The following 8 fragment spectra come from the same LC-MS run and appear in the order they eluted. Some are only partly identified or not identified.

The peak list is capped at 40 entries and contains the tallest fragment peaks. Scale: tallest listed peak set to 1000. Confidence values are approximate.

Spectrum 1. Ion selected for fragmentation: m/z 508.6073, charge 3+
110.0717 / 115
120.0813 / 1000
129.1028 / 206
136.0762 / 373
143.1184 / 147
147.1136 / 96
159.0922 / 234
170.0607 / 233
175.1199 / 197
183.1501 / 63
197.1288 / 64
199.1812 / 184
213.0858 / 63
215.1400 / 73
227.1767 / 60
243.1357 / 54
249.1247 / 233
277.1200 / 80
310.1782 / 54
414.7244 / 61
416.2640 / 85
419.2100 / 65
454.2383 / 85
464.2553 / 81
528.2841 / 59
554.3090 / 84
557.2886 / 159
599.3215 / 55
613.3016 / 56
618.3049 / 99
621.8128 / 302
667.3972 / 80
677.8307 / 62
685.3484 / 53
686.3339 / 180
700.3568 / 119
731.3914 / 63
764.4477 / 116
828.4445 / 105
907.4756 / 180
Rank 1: ILEIM(+15.99)PEQIHQR as its M+1 isotope 25%
Peak annotations:
110.0717 / 115 imm(H)
120.0813 / 1000 unassigned
129.1028 / 206 unassigned
136.0762 / 373 unassigned
143.1184 / 147 unassigned
147.1136 / 96 unassigned
159.0922 / 234 unassigned
170.0607 / 233 unassigned
175.1199 / 197 y1
183.1501 / 63 unassigned
197.1288 / 64 unassigned
199.1812 / 184 a2
213.0858 / 63 unassigned
215.1400 / 73 unassigned
227.1767 / 60 b2
243.1357 / 54 unassigned
249.1247 / 233 unassigned
277.1200 / 80 unassigned
310.1782 / 54 unassigned
414.7244 / 61 unassigned
416.2640 / 85 unassigned
419.2100 / 65 unassigned
454.2383 / 85 y7²⁺
464.2553 / 81 unassigned
528.2841 / 59 unassigned
554.3090 / 84 unassigned
557.2886 / 159 unassigned
599.3215 / 55 unassigned
613.3016 / 56 unassigned
618.3049 / 99 unassigned
621.8128 / 302 unassigned
667.3972 / 80 unassigned
677.8307 / 62 unassigned
685.3484 / 53 unassigned
686.3339 / 180 unassigned
700.3568 / 119 unassigned
731.3914 / 63 unassigned
764.4477 / 116 unassigned
828.4445 / 105 unassigned
907.4756 / 180 y7

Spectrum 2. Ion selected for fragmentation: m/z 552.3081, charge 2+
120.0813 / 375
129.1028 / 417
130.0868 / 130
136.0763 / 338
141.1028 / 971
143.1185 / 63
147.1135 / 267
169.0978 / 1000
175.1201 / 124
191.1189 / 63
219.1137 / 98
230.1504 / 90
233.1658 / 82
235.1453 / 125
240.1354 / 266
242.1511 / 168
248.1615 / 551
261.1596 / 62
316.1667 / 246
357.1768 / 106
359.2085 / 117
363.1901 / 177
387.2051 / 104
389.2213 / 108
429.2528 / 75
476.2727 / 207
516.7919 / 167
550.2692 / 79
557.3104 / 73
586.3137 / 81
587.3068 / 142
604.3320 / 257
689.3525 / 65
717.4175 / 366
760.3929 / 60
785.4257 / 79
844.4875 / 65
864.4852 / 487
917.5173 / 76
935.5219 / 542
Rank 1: APAFIQLDTK 99%
Bonds covered: 9 of 9
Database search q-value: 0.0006
Peak annotations:
120.0813 / 375 imm(F)
129.1028 / 417 y1-H2O
130.0868 / 130 y1-NH3
136.0763 / 338 unassigned
141.1028 / 971 a2
143.1185 / 63 unassigned
147.1135 / 267 y1
169.0978 / 1000 b2
175.1201 / 124 unassigned
191.1189 / 63 internal AF-CO
219.1137 / 98 internal AF
230.1504 / 90 y2-H2O
233.1658 / 82 internal FI-CO
235.1453 / 125 unassigned
240.1354 / 266 b3
242.1511 / 168 internal IQ
248.1615 / 551 y2
261.1596 / 62 internal FI
316.1667 / 246 internal PAF
357.1768 / 106 internal QLD
359.2085 / 117 y6²⁺
363.1901 / 177 y3
387.2051 / 104 b4
389.2213 / 108 internal FIQ
429.2528 / 75 internal PAFI
476.2727 / 207 y4
516.7919 / 167 y9²⁺
550.2692 / 79 unassigned
557.3104 / 73 internal PAFIQ
586.3137 / 81 unassigned
587.3068 / 142 y5-NH3
604.3320 / 257 y5
689.3525 / 65 unassigned
717.4175 / 366 y6
760.3929 / 60 unassigned
785.4257 / 79 unassigned
844.4875 / 65 unassigned
864.4852 / 487 y7
917.5173 / 76 y8-H2O
935.5219 / 542 y8

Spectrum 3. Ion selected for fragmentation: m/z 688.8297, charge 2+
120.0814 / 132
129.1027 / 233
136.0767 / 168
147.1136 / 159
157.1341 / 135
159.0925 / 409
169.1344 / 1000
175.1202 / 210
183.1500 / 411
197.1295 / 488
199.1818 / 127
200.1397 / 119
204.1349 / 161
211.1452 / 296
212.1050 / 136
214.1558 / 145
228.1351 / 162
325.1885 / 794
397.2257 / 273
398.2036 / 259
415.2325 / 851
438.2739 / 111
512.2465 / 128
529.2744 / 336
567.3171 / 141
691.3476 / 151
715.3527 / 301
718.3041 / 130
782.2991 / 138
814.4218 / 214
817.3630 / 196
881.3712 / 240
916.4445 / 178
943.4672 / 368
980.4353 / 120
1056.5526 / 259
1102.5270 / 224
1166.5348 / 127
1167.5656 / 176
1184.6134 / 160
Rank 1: PLWVVSEDM(+15.99)ER 99%
Bonds covered: 5 of 10
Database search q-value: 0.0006
Peak annotations:
120.0814 / 132 unassigned
129.1027 / 233 unassigned
136.0767 / 168 unassigned
147.1136 / 159 unassigned
157.1341 / 135 unassigned
159.0925 / 409 imm(W)
169.1344 / 1000 unassigned
175.1202 / 210 y1
183.1500 / 411 a2
197.1295 / 488 unassigned
199.1818 / 127 unassigned
200.1397 / 119 unassigned
204.1349 / 161 unassigned
211.1452 / 296 b2
212.1050 / 136 unassigned
214.1558 / 145 unassigned
228.1351 / 162 unassigned
325.1885 / 794 unassigned
397.2257 / 273 b3
398.2036 / 259 unassigned
415.2325 / 851 unassigned
438.2739 / 111 unassigned
512.2465 / 128 unassigned
529.2744 / 336 unassigned
567.3171 / 141 unassigned
691.3476 / 151 unassigned
715.3527 / 301 unassigned
718.3041 / 130 y6-CH4SO
782.2991 / 138 y6
814.4218 / 214 unassigned
817.3630 / 196 unassigned
881.3712 / 240 y7
916.4445 / 178 y8-CH4SO
943.4672 / 368 unassigned
980.4353 / 120 y8
1056.5526 / 259 unassigned
1102.5270 / 224 y9-CH4SO
1166.5348 / 127 unassigned
1167.5656 / 176 unassigned
1184.6134 / 160 unassigned

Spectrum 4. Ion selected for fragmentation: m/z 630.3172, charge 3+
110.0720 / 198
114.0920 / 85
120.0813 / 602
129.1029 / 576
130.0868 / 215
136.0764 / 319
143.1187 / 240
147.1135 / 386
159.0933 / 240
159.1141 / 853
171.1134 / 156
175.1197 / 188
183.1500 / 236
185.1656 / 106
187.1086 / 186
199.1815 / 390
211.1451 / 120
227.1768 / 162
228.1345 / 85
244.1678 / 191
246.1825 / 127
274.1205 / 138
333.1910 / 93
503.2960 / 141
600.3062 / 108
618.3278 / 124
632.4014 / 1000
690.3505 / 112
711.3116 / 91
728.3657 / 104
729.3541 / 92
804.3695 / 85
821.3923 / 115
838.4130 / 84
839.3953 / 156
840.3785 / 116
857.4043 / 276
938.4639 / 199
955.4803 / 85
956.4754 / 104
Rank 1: LLEYGNMLVQE(-18.01)QENVK 20%; alternatively LLEYGNMLVQEQE(-18.01)NVK 20%
The peaks do not settle the modification site.
Peak annotations for the leading candidate:
110.0720 / 198 unassigned
114.0920 / 85 unassigned
120.0813 / 602 unassigned
129.1029 / 576 y1-H2O
130.0868 / 215 y1-NH3
136.0764 / 319 imm(Y)
143.1187 / 240 unassigned
147.1135 / 386 y1
159.0933 / 240 unassigned
159.1141 / 853 unassigned
171.1134 / 156 unassigned
175.1197 / 188 unassigned
183.1500 / 236 unassigned
185.1656 / 106 unassigned
187.1086 / 186 unassigned
199.1815 / 390 a2
211.1451 / 120 unassigned
227.1768 / 162 b2
228.1345 / 85 unassigned
244.1678 / 191 unassigned
246.1825 / 127 y2
274.1205 / 138 unassigned
333.1910 / 93 unassigned
503.2960 / 141 unassigned
600.3062 / 108 y10²⁺
618.3278 / 124 unassigned
632.4014 / 1000 unassigned
690.3505 / 112 b6
711.3116 / 91 unassigned
728.3657 / 104 y6
729.3541 / 92 unassigned
804.3695 / 85 b7-NH3
821.3923 / 115 b7
838.4130 / 84 y7-H2O
839.3953 / 156 y7-NH3
840.3785 / 116 unassigned
857.4043 / 276 unassigned
938.4639 / 199 y8-NH3
955.4803 / 85 y8
956.4754 / 104 unassigned

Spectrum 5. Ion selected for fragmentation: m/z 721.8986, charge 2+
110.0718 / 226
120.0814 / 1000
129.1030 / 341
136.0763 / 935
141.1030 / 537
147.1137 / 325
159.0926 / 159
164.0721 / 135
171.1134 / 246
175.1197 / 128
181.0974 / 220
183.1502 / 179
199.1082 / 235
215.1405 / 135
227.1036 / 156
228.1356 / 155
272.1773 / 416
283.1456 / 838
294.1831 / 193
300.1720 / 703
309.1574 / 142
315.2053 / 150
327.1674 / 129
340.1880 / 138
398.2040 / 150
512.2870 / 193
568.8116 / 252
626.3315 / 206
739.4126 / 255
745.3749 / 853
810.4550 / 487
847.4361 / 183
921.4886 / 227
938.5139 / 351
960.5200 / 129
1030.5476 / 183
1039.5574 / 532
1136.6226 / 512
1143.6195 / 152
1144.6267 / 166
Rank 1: no confident match

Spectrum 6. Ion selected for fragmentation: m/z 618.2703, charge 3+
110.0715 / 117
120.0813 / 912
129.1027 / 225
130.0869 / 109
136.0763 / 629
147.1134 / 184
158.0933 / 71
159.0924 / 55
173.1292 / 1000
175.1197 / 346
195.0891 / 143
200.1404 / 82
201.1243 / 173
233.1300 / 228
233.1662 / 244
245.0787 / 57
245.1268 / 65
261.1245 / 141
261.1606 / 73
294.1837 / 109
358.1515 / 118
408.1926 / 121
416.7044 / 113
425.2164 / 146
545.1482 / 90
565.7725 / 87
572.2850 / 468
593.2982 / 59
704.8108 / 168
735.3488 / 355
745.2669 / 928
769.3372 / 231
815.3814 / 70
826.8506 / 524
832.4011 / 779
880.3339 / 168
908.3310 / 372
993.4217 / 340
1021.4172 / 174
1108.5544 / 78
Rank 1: SIDEYDYLPYFYSR + a sodium ion in place of a proton (+21.982 Da) (site open) 90%
Peak annotations:
110.0715 / 117 unassigned
120.0813 / 912 imm(F)
129.1027 / 225 unassigned
130.0869 / 109 unassigned
136.0763 / 629 imm(Y)
147.1134 / 184 unassigned
158.0933 / 71 y1-NH3
159.0924 / 55 unassigned
173.1292 / 1000 a2
175.1197 / 346 y1
195.0891 / 143 unassigned
200.1404 / 82 unassigned
201.1243 / 173 b2
233.1300 / 228 internal PY-CO
233.1662 / 244 unassigned
245.0787 / 57 internal DE
245.1268 / 65 y2-NH3
261.1245 / 141 internal PY
261.1606 / 73 unassigned
294.1837 / 109 unassigned
358.1515 / 118 unassigned
408.1926 / 121 y3-NH3
416.7044 / 113 y6²⁺
425.2164 / 146 y3
545.1482 / 90 internal DEYD(+21.98)
565.7725 / 87 unassigned
572.2850 / 468 y4
593.2982 / 59 unassigned
704.8108 / 168 y10²⁺
735.3488 / 355 y5
745.2669 / 928 b6
769.3372 / 231 y11²⁺
815.3814 / 70 y6-NH3
826.8506 / 524 y12²⁺
832.4011 / 779 y6
880.3339 / 168 a7
908.3310 / 372 b7
993.4217 / 340 a8
1021.4172 / 174 b8
1108.5544 / 78 y8

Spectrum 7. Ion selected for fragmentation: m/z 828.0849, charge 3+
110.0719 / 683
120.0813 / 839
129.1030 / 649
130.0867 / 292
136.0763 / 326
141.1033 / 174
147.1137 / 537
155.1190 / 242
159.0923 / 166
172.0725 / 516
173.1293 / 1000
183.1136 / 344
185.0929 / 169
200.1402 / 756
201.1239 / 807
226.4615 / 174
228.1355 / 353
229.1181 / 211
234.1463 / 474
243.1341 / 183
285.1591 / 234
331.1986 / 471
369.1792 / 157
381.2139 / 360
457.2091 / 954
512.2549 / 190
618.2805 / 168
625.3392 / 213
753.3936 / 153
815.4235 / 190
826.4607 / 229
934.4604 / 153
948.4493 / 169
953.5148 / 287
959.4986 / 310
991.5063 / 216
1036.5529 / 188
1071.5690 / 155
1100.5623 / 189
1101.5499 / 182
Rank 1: TVLDAPPFDPSQIM(+15.99)SLQLMFSK as its M+1 isotope 90%
Bonds covered: 10 of 21
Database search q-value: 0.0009
Peak annotations:
110.0719 / 683 unassigned
120.0813 / 839 imm(F)
129.1030 / 649 y1-H2O
130.0867 / 292 y1-NH3
136.0763 / 326 unassigned
141.1033 / 174 unassigned
147.1137 / 537 y1
155.1190 / 242 unassigned
159.0923 / 166 unassigned
172.0725 / 516 unassigned
173.1293 / 1000 a2
183.1136 / 344 b2-H2O
185.0929 / 169 internal PS
200.1402 / 756 unassigned
201.1239 / 807 b2
226.4615 / 174 unassigned
228.1355 / 353 unassigned
229.1181 / 211 internal LD
234.1463 / 474 y2
243.1341 / 183 unassigned
285.1591 / 234 unassigned
331.1986 / 471 unassigned
369.1792 / 157 unassigned
381.2139 / 360 y3
457.2091 / 954 internal PPFD
512.2549 / 190 y4
618.2805 / 168 unassigned
625.3392 / 213 y5
753.3936 / 153 y6
815.4235 / 190 unassigned
826.4607 / 229 unassigned
934.4604 / 153 y16-NH3²⁺
948.4493 / 169 unassigned
953.5148 / 287 y8
959.4986 / 310 y17-CH4SO²⁺
991.5063 / 216 y17²⁺
1036.5529 / 188 y9-CH4SO
1071.5690 / 155 unassigned
1100.5623 / 189 y9
1101.5499 / 182 unassigned

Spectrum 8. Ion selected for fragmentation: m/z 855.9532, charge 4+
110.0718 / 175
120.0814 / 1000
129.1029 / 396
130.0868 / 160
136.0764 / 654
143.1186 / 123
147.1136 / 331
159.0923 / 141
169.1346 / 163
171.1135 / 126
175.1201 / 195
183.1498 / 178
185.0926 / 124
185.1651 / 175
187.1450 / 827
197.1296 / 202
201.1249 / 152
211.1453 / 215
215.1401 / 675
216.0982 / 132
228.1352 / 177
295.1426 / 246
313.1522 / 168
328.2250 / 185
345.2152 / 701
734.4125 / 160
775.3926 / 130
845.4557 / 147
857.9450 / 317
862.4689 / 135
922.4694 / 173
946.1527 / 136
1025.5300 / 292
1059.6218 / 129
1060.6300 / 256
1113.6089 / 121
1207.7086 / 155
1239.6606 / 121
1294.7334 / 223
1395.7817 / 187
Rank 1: TLLVSAPGLGQYISGAILFEETLYQSTVDGKK and a sodium ion in place of a proton (+21.982 Da), position not fixed by the fragments 40%
Peak annotations:
110.0718 / 175 unassigned
120.0814 / 1000 imm(F)
129.1029 / 396 y1-H2O
130.0868 / 160 y1-NH3
136.0764 / 654 imm(Y)
143.1186 / 123 internal GL-CO
147.1136 / 331 y1
159.0923 / 141 unassigned
169.1346 / 163 unassigned
171.1135 / 126 internal GL
175.1201 / 195 unassigned
183.1498 / 178 unassigned
185.0926 / 124 unassigned
185.1651 / 175 unassigned
187.1450 / 827 a2
197.1296 / 202 b2-H2O
201.1249 / 152 internal IS
211.1453 / 215 unassigned
215.1401 / 675 b2
216.0982 / 132 internal QS
228.1352 / 177 internal GLG
295.1426 / 246 unassigned
313.1522 / 168 internal SAPG
328.2250 / 185 b3
345.2152 / 701 unassigned
734.4125 / 160 y7
775.3926 / 130 unassigned
845.4557 / 147 unassigned
857.9450 / 317 unassigned
862.4689 / 135 y8
922.4694 / 173 unassigned
946.1527 / 136 y26³⁺
1025.5300 / 292 y9
1059.6218 / 129 unassigned
1060.6300 / 256 unassigned
1113.6089 / 121 unassigned
1207.7086 / 155 unassigned
1239.6606 / 121 y11
1294.7334 / 223 unassigned
1395.7817 / 187 unassigned

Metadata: Digest: trypsin. Fragmentation mode: HCD.